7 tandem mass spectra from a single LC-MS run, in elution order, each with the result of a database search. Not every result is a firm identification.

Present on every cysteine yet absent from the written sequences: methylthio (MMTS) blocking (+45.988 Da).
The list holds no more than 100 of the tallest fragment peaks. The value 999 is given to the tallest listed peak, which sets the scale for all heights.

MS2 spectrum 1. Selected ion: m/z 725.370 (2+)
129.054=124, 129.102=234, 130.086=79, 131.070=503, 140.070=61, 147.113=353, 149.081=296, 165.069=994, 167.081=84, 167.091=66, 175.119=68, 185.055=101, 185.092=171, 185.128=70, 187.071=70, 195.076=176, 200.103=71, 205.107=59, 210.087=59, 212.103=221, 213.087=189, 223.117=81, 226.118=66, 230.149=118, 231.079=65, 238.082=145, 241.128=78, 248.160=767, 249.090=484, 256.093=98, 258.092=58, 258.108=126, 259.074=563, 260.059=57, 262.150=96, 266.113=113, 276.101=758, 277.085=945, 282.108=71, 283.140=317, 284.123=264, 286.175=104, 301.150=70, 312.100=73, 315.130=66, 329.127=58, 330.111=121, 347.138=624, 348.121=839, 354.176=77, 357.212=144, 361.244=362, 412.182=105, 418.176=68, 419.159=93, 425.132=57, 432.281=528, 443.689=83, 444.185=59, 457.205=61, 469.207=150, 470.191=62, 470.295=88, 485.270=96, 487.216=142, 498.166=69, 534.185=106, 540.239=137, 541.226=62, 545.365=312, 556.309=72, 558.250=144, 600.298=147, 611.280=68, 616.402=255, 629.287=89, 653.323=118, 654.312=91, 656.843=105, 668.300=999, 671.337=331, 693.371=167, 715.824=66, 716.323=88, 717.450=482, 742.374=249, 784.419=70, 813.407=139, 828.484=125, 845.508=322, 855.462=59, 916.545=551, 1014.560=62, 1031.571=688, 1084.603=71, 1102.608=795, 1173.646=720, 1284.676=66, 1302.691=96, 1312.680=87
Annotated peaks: 147.113 is y1 +K; 248.160 is y2 +T; 361.244 is y3 +I; 432.281 is y4 +A; 545.365 is y5 +L; 616.402 is y6 +A; 717.450 is y7 +T; 845.508 is y8 +Q; 916.545 is y9 +A; 1031.571 is y10 +D; 1102.608 is y11 +A; 1173.646 is y12 +A; 276.101 is b2 +M[Oxidation]Q; 347.138 is b3 +A; 418.176 is b4 +A; 129.102 is y1-18; 130.086 is y1-17; 230.149 is y2-18; 828.484 is y8-17; 1084.603 is y11-18; 1284.676 is y13-17; 212.103 is b2-64; 258.092 is b2-18; 259.074 is b2-17; 283.140 is b3-64; 329.127 is b3-18; 330.111 is b3-17; 354.176 is b4-64; 469.207 is b5-64; 540.239 is b6-64; 668.300 is b7-64; 185.128 is internal AL; 187.071 is internal AD; 200.103 is internal QA; 258.108 is internal AAD; 286.175 is internal TAL; 301.150 is internal AQT; 315.130 is internal DAQ; 357.212 is internal TALA
Suggested sequence: M[Oxidation]QAADAQTALAITK picked at isotope +1, probability 0.75 / M[Oxidation]Q[Deamidated]AADAQTALAITK, probability 0.15
Source protein: Uncharacterized protein (AXG93_399s1250, A0A176WL04)
Location: 2046-2059
Neutral mass: 1448.725 Da (M+1 peak)

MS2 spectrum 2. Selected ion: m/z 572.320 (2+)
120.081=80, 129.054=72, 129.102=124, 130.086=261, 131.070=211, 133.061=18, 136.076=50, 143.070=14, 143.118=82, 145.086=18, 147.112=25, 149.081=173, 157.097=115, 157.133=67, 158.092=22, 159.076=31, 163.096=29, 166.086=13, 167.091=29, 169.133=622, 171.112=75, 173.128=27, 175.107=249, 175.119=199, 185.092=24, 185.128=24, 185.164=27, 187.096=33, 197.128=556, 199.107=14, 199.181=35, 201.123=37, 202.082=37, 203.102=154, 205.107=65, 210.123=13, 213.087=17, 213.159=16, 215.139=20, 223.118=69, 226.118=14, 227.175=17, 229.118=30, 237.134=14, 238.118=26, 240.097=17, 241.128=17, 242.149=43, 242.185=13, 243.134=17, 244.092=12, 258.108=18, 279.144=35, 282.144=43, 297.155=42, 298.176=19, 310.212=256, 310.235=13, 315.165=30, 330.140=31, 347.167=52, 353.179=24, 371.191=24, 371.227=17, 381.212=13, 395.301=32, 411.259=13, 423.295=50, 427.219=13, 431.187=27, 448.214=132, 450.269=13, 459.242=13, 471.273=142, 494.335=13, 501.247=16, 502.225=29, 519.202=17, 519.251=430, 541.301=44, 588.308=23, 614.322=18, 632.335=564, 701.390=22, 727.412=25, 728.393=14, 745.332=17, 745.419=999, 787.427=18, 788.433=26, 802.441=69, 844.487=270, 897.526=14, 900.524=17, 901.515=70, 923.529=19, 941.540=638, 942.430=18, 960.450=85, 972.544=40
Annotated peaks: 175.119 is y1 +R; 347.167 is y3 +GD; 448.214 is y4 +T; 519.251 is y5 +A; 632.335 is y6 +L; 745.419 is y7 +L; 844.487 is y8 +V; 941.540 is y9 +P; 471.273 is y9^2+; 203.102 is b2 +TT; 158.092 is y1-17; 330.140 is y3-17; 431.187 is y4-17; 502.225 is y5-17; 614.322 is y6-18; 727.412 is y7-18; 728.393 is y7-17; 923.529 is y9-18; 185.092 is b2-18; 282.144 is b3-18; 381.212 is b4-18; 175.107 is a2; 157.133 is internal LA-28; 159.076 is internal TG; 169.133 is internal PV-28; 171.112 is internal TP-28; 185.128 is internal LA; 185.164 is internal VL-28; 197.128 is internal PV; 199.107 is internal TP; 199.181 is internal LL-28; 213.159 is internal VL; 227.175 is internal LL; 298.176 is internal TPV; 310.212 is internal PVL; 411.259 is internal TPVL; 423.295 is internal PVLL; 494.335 is internal PVLLA
Suggested sequence: TTPVLLATGDR, probability 0.99
Formula: C49H86N14O17
Cleavages seen: 8 of 10
Neutral mass: 1142.625 Da
Order not shown by the fragments: G9-D10

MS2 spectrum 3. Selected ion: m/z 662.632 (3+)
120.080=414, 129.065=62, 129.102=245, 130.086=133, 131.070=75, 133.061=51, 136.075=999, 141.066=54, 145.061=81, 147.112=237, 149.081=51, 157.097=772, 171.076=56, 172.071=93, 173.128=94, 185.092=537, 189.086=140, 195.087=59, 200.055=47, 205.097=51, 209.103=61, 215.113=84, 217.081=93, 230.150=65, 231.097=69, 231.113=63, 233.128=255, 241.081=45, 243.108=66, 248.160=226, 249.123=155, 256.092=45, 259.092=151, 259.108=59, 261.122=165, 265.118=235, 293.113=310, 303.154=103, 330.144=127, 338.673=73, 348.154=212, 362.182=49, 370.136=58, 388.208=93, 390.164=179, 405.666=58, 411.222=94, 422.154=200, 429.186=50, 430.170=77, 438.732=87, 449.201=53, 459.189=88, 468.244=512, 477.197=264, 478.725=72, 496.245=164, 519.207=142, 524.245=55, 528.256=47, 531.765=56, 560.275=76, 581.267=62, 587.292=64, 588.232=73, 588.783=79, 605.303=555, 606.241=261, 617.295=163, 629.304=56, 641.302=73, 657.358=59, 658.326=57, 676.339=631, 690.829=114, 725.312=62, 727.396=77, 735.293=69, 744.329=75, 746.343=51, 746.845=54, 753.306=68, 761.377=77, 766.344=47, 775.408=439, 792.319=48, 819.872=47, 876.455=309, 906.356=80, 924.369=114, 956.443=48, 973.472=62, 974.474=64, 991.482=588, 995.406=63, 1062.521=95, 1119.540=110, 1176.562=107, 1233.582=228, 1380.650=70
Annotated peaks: 147.112 is y1 +K; 248.160 is y2 +T; 411.222 is y3 +Y; 468.244 is y4 +G; 605.303 is y5 +H; 303.154 is y5^2+; 676.339 is y6 +A; 338.673 is y6^2+; 775.408 is y7 +V; 388.208 is y7^2+; 876.455 is y8 +T; 438.732 is y8^2+; 991.482 is y9 +N[Deamidated]; 496.245 is y9^2+; 1062.521 is y10 +A; 531.765 is y10^2+; 1119.540 is y11 +G; 560.275 is y11^2+; 1176.562 is y12 +G; 588.783 is y12^2+; 1233.582 is y13 +G; 617.295 is y13^2+; 1380.650 is y14 +F; 690.829 is y14^2+; 819.872 is y16^2+ +EE; 185.092 is b2 +SP; 348.154 is b3 +Y; 477.197 is b4 +E; 606.241 is b5 +E; 753.306 is b6 +F; 924.369 is b9 +GGG; 995.406 is b10 +A; 129.102 is y1-18; 130.086 is y1-17; 230.150 is y2-18; 587.292 is y5-18; 658.326 is y6-18; 973.472 is y9-18; 746.343 is y15-18^2+; 330.144 is b3-18; 459.189 is b4-18; 588.232 is b5-18; 735.293 is b6-18; 792.319 is b7-18; 906.356 is b9-18; 157.097 is a2; 449.201 is a4; 725.312 is a6; 129.065 is internal GA; 172.071 is internal GGG; 189.086 is internal N[Deamidated]T-28; 195.087 is internal HG; 205.097 is internal FG; 209.103 is internal AH; 217.081 is internal N[Deamidated]T; 231.097 is internal EE-28; 233.128 is internal PY-28; 241.081 is internal EE-18; 243.108 is internal GGGA; 259.092 is internal EE; 261.122 is internal PY; 265.118 is internal YT; 293.113 is internal YE; 390.164 is internal PYE; 422.154 is internal YEE; 429.186 is internal AHGY; 519.207 is internal PYEE; 120.080 is F immonium; 136.075 is Y immonium; 746.845 is y15-18^2+ isotope; 974.474 is y9-18 isotope
Suggested sequence: SPYEEFGGGAN[Deamidated]TVAHGYTK, probability 0.99
Formula: C88H124N22O31
Cleavages seen: 17 of 18
Source protein: Uncharacterized protein (AXG93_3102s1480, A0A176W9S1)
Location: 155-173
Neutral mass: 1984.874 Da
Order not shown by the fragments: S1-P2

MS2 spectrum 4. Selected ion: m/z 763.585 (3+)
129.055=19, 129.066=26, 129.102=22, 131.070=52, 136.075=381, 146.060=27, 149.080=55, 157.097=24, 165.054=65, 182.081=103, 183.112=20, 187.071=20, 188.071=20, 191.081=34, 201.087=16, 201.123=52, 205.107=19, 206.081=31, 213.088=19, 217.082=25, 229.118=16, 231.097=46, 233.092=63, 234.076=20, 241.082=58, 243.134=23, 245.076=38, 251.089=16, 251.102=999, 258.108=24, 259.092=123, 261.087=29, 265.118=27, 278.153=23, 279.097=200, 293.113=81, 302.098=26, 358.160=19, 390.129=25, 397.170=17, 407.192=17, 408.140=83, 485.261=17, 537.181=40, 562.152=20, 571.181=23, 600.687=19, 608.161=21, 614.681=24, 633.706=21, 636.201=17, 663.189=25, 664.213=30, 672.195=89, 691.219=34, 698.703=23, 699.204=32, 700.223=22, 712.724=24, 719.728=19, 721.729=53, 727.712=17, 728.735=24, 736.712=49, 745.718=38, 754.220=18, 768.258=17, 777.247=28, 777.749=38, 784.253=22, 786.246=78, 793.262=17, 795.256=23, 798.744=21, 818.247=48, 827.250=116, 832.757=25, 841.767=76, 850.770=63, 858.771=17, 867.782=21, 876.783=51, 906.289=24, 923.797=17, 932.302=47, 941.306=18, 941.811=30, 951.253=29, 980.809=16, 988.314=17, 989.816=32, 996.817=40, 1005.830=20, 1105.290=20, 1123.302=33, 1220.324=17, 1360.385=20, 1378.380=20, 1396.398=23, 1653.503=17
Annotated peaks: 182.081 is y1 +Y; 951.253 is y8; 1123.302 is y10 +GD; 1396.398 is y13 +SAD; 1653.503 is y16 +GAE; 279.097 is b2 +DY; 408.140 is b3 +E; 537.181 is b4 +E; 293.113 is y2-18; 1105.290 is y10-18; 1220.324 is y11-18; 1378.380 is y13-18; 261.087 is b2-18; 390.129 is b3-18; 251.102 is a2; 129.066 is internal GA; 129.102 is internal VG-28; 157.097 is internal VG; 187.071 is internal AD; 201.087 is internal AE; 201.123 is internal EV-28; 217.082 is internal ES; 229.118 is internal EV; 231.097 is internal EE-28; 241.082 is internal EE-18; 245.076 is internal ED; 258.108 is internal GAE; 259.092 is internal EE; 302.098 is internal DGE; 358.160 is internal EEV; 136.075 is Y immonium
Suggested sequence: DYEEVGAESADGDGEDGEDEY, carrying a calcium ion in place of two protons (+37.947 Da) at an undetermined site, probability 0.40 / something unlisted, probability 0.60
Neutral mass: 2287.733 Da

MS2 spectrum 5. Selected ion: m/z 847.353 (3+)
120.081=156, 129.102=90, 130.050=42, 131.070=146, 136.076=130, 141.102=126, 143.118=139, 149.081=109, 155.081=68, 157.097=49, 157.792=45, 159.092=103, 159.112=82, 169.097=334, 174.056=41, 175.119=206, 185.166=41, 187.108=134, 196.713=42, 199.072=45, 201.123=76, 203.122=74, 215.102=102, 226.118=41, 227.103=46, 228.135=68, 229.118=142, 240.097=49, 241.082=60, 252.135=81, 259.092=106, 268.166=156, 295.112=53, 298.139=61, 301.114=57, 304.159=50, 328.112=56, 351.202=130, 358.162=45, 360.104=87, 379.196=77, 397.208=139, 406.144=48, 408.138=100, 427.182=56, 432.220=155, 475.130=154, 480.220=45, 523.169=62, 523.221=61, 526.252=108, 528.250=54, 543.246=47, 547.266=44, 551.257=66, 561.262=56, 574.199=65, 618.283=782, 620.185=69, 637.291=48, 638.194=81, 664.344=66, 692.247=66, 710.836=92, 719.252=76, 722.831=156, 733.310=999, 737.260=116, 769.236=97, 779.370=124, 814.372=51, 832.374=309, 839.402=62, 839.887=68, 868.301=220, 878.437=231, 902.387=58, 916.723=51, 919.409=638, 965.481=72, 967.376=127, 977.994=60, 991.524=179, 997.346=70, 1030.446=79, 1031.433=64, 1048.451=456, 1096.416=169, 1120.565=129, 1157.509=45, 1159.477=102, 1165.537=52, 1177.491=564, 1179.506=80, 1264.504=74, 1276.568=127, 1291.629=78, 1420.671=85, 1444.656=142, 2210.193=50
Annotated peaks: 175.119 is y1 +R; 304.159 is y2 +E; 432.220 is y3 +Q; 561.262 is y4 +E; 618.283 is y5 +G; 733.310 is y6 +N[Deamidated]; 832.374 is y7 +V; 919.409 is y8 +S; 1048.451 is y9 +E; 1177.491 is y10 +E; 1276.568 is y11 +V; 1444.656 is y13 +PA; 722.831 is y13^2+; 215.102 is b2 +VD; 574.199 is b5 +DDE; 737.260 is b6 +Y; 868.301 is b7 +M; 967.376 is b8 +V; 1096.416 is b9 +E; 1264.504 is b11 +PA; 543.246 is y4-18; 814.372 is y7-18; 902.387 is y8-17; 1030.446 is y9-18; 1031.433 is y9-17; 1159.477 is y10-18; 719.252 is b6-18; 187.108 is a2; 141.102 is internal PA-28; 169.097 is internal PA; 201.123 is internal VE-28; 227.103 is internal EP; 229.118 is internal VE; 241.082 is internal EE-18; 259.092 is internal EE; 268.166 is internal PAV; 295.112 is internal YM; 298.139 is internal EPA; 358.162 is internal VEE; 360.104 is internal DDE; 397.208 is internal VEPA; 408.138 is internal DEY; 475.130 is internal DDDE; 523.169 is internal DDEY; 523.221 is internal EYMV; 526.252 is internal PAVEE; 136.076 is Y immonium
Suggested sequence: VDDDEYMVEPAVEESVN[Deamidated]GEQER, probability 0.99
Formula: C104H158N26O46S
Cleavages seen: 17 of 21
Neutral mass: 2539.037 Da
Order not shown by the fragments: V1-D2, D3-E5, P10-A11

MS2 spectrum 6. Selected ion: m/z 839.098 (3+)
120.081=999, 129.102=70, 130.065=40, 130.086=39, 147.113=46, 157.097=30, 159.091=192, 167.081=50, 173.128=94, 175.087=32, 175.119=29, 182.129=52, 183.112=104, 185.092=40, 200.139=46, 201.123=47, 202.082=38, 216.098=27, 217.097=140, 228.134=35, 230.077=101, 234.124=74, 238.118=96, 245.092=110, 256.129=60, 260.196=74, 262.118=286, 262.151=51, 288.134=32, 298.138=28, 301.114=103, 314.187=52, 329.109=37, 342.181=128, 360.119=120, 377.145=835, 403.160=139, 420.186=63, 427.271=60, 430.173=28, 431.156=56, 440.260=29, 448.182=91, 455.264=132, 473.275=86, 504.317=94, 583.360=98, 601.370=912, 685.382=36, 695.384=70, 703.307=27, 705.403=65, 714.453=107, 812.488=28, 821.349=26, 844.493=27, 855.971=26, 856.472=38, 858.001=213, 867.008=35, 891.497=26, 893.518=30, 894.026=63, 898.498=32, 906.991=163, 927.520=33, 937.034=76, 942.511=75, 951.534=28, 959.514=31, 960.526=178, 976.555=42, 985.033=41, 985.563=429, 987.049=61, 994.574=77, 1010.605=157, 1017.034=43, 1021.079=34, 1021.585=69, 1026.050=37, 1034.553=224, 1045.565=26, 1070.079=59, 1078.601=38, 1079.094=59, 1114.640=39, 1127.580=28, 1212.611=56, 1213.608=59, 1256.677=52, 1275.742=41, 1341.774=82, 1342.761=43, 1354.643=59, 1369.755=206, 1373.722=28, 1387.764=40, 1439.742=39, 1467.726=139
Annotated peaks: 147.113 is y1 +K; 260.196 is y2 +L; 504.317 is y4 +PF; 601.370 is y5 +P; 714.453 is y6 +L; 1010.605 is y9 +PAQ; 1373.722 is y12 +PVS[Phospho]; 906.991 is y16^2+; 942.511 is y17^2+ +A; 1034.553 is y19^2+ +PS; 1070.079 is y20^2+ +A; 1127.580 is y21^2+ +D; 262.118 is b2 +FN; 377.145 is b3 +D; 448.182 is b4 +A; 703.307 is b7 +PSA; 129.102 is y1-18; 130.086 is y1-17; 1275.742 is y12-98; 858.001 is y16-98^2+; 893.518 is y17-98^2+; 937.034 is y18-98^2+; 985.563 is y19-98^2+; 1021.079 is y20-98^2+; 1078.601 is y21-98^2+; 245.092 is b2-17; 360.119 is b3-17; 430.173 is b4-18; 431.156 is b4-17; 234.124 is a2; 420.186 is a4; 157.097 is internal PS-28; 167.081 is internal PS-18; 185.092 is internal PS; 202.082 is internal ND-28; 230.077 is internal ND; 238.118 is internal APS-18; 256.129 is internal APS; 301.114 is internal NDA; 342.181 is internal PPF; 440.260 is internal PSVR; 455.264 is internal LPPF; 120.081 is F immonium; 894.026 is y17-98^2+ isotope; 1021.585 is y20-98^2+ isotope; 1079.094 is y21-98^2+ isotope
Suggested sequence: FNDAPSAPSVRPVS[Phospho]PAQLPPFLK, probability 0.95
Formula: C113H176N29O34P
Cleavages seen: 12 of 22
Neutral mass: 2514.272 Da
Order not shown by the fragments: F1-N2, P5-S6, P8-R11, P12-S14, P15-Q17, P20-F21

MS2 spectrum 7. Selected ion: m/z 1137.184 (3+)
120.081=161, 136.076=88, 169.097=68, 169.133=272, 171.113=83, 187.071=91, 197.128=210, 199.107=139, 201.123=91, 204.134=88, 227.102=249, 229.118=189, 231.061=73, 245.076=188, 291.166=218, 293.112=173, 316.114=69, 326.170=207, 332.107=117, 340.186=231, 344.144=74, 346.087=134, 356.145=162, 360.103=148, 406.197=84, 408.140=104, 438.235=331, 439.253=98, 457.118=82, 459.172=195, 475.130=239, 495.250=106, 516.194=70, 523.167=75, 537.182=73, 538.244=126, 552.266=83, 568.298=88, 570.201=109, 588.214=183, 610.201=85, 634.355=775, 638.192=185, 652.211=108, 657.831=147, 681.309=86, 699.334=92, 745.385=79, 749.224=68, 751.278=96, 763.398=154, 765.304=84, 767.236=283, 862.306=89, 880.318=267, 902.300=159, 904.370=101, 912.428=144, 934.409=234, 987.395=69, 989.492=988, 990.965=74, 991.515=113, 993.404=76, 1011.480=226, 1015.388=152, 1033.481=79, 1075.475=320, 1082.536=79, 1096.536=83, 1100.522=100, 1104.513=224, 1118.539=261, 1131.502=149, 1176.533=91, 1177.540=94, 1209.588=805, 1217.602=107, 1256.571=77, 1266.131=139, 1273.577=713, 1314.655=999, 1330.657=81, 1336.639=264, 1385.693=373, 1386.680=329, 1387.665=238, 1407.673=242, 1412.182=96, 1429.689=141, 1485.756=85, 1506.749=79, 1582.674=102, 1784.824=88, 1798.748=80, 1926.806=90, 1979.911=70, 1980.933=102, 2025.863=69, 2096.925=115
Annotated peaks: 1075.475 is y9; 538.244 is y9^2+; 1176.533 is y10 +T; 1273.577 is y11 +P; 1386.680 is y12 +L; 187.071 is b2 +DA; 316.114 is b3 +E; 516.194 is b5 +AE; 904.370 is b8 +M[Oxidation]QL; 1131.502 is b10 +NI; 120.081 is F immonium; 1177.540 is y10 isotope
Suggested sequence: DAEAEM[Oxidation]QLNIQGESDEFVLPTPEELEDESK picked at isotope +1, probability 0.90
Formula: C143H222N34O60S
Cleavages seen: 9 of 29
Source protein: 3'-phosphate/5'-hydroxy nucleic acid ligase (AXG93_93s1330, A0A176WT43)
Location: 268-297
Neutral mass: 3408.530 Da (M+1 peak)
Order not shown by the fragments: D1-A2, A4-E5, M6-L8, N9-I10, Q11-V18, P22-K30

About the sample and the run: Sample source (organism): Marchantia polymorpha. Cleavage enzyme: trypsin. How were the spectra acquired? On Orbitrap Exploris 480, using HCD.